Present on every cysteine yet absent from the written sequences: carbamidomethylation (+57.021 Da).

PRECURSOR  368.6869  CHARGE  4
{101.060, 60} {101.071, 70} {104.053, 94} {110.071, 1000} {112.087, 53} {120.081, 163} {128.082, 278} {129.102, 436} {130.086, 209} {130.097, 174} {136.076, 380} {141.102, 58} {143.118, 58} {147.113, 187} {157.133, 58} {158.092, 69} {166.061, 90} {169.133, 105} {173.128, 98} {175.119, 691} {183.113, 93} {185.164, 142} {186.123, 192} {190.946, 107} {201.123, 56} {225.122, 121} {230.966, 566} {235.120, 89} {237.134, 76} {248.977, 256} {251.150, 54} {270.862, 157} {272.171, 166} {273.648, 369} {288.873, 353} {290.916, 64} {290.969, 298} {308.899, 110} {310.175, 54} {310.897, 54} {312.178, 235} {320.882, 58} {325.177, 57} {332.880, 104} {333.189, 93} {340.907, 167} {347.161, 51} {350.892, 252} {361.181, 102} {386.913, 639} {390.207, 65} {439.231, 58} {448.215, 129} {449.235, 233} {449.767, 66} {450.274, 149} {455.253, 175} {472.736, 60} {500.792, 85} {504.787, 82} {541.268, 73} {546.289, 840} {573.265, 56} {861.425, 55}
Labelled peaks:
m/z 110.071: imm. H
m/z 546.289: y4
m/z 175.119: y1
m/z 273.648: y4^2
m/z 312.178: y2
m/z 449.235: y3
m/z 225.122: y3^2
m/z 104.053: imm. M
m/z 541.268: y9-CH4SO^2
m/z 158.092: y1-NH3
m/z 573.265: y9^2
m/z 861.425: y7
m/z 310.175: b3-NH3
m/z 112.087: imm. R-NH3
Match: LNVHM[+15.9949]DSIPHHR
Estimated confidence: near certain
Not ruled out: nothing close
Mods: oxidation on M5
Molecular formula: C62H98N22O18S
Calculated mass: 1470.7150 Da
Precursor mass error: +2.4 ppm
Bond coverage: 6 of 11
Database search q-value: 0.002
Source protein: Thioredoxin reductase-like selenoprotein T (SELENOT, P62341)
Location: 183-194
Taxon: Homo sapiens
Precursor neutral mass: 1470.718 Da

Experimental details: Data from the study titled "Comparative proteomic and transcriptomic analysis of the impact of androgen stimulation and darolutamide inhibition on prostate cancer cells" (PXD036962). Sample source (organism): Homo sapiens. Sample conditions: strain: VCaP; material: prostate cancer cell line. Proteins were digested with trypsin. Spectra from Q Exactive Plus, fragmentation method HCD.